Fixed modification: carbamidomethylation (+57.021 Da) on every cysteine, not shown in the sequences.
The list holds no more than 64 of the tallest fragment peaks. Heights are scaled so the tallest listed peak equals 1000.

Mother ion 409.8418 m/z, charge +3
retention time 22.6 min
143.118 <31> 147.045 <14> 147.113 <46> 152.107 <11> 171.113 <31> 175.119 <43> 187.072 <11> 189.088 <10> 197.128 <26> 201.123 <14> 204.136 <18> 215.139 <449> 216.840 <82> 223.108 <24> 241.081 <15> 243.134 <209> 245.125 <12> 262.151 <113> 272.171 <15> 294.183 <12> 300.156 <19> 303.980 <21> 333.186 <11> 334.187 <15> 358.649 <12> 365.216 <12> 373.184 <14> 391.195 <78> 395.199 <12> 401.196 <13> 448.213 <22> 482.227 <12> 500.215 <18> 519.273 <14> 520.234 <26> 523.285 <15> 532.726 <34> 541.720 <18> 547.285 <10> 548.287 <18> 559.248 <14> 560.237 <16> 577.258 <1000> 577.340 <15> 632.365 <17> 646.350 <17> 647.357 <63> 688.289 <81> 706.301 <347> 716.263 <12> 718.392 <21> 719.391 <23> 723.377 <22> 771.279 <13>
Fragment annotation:
y1 +K: 147.113
y2 +F: 294.183
y3 +A: 365.216
y5 +SA: 523.285
y5++: 262.151
y7++ +HE: 395.199
y9++ +CD: 532.726
Proposed peptide: YCDHESAAFK, probable, 90%
Mods: only the fixed ones; Chemical formula: C53H74N14O18S; Monoisotopic mass: 1226.5026 Da; Share of listed intensity explained: 8%; Bond coverage: 6 of 9; From protein: Torsin-1A-interacting protein 1 (TOR1AIP1, F1N4E5); Taxon: Bos taurus

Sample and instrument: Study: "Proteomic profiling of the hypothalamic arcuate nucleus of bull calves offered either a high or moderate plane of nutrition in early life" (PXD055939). Sample source (organism): Bos taurus. Experimental condition: material: hypothalamic arcuate nucleus. Enzyme used for proteolysis: trypsin. Tandem mass spectra were obtained on Q Exactive HF by means of HCD fragmentation.